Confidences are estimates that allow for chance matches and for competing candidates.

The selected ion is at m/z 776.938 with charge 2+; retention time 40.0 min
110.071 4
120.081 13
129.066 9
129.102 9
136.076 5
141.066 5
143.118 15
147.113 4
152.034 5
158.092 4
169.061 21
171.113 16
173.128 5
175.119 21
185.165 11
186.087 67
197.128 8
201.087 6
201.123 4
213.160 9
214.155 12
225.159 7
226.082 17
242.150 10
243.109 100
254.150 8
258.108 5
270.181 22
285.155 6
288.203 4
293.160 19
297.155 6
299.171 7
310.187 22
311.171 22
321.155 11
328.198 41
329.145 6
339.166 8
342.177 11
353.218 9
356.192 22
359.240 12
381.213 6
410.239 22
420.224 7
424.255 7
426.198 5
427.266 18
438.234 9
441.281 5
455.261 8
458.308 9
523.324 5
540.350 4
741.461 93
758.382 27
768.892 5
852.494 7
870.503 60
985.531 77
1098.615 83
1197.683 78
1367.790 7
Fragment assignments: 175.12 is y1+ | 288.20 is y2+ | 359.24 is y3+ | 458.31 is y4+ | 741.46 is y7+ | 870.50 is y8+ | 985.53 is y9+ | 1098.62 is y10+ | 1197.68 is y11+ | 1367.79 is y13+ | 186.09 is b2+ | 243.11 is b3+ | 356.19 is b4+ | 455.26 is b5+ | 441.28 is y4-NH3+ | 540.35 is y5-NH3+ | 852.49 is y8-H2O+ | 169.06 is b2-NH3+ | 226.08 is b3-NH3+ | 339.17 is b4-NH3+ | 438.23 is b5-NH3+ | 158.09 is a2+ | 328.20 is a4+ | 427.27 is a5+ | 143.12 is int GI-CO | 171.11 is int GI | 185.17 is int IV-CO | 213.16 is int IV | 270.18 is int GIV | 299.17 is int QGI
Peptide: GQGIVLDEPSVVAIR (secure)
Modifications: none
Calculated monoisotopic mass: 1551.8621 Da
Share of listed intensity explained: 73%
Protein match: Cell shape-determining protein MreB (mreB, B6EM87)
Location: 28-42
Taxon: Aliivibrio salmonicida
Measured neutral mass: 1551.861 Da

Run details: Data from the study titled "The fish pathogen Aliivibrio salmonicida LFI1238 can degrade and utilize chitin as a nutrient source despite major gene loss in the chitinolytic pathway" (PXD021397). The sample was prepared from Aliivibrio salmonicida LFI1238. Recorded for this sample: strain: LFI1238; medium: minimal medium with 1% beta-chitin as sole carbon source; time: mid-exponential phase. The proteins underwent trypsin digestion. MS2 spectra: HCD, acquired on Q Exactive.